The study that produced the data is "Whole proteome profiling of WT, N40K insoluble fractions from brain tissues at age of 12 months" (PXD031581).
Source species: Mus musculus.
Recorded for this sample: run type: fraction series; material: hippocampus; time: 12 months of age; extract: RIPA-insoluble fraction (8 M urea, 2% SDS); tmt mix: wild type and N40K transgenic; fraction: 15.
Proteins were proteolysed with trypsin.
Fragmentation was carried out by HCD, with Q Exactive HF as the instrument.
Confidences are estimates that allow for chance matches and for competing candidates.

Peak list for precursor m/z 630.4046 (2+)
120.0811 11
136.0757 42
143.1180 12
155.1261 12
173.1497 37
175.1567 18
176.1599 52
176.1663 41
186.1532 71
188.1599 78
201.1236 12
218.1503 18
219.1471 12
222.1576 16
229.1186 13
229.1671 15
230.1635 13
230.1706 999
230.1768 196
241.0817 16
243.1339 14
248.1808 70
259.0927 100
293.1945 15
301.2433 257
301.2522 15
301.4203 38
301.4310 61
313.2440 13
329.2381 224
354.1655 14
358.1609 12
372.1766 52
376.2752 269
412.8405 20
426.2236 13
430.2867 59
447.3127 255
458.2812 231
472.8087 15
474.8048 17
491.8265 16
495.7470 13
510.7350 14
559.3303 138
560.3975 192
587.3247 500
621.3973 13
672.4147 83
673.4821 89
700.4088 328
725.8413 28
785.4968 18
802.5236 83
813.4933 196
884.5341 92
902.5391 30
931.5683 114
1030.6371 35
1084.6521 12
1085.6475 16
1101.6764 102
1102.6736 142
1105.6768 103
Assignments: y1 at 376.2752 | y2 at 447.3127 | y3 at 560.3975 | y4 at 673.4821 | y5 at 802.5236 | y6 at 931.5683 | b1 at 329.2381 | b2 at 458.2812 | b3 at 587.3247 | b4 at 700.4088 | b5 at 813.4933 | b6 at 884.5341 | y5-NH3 at 785.4968 | a1 at 301.2433 | a2 at 430.2867 | a3 at 559.3303 | a4 at 672.4147 | parent-H2O++ at 621.3973 | int. EE-H2O at 241.0817 | int. EI at 243.1339 | int. EE at 259.0927 | int. EEI-H2O at 354.1655 | int. EEI at 372.1766 | tag ion at 230.1706
Shortlist: {"(+229.16)-VEEILAK(+229.16)": "60%", "(+229.16)-VEELLAK(+229.16)": "40%"}
The I/L forms fit the peaks equally well.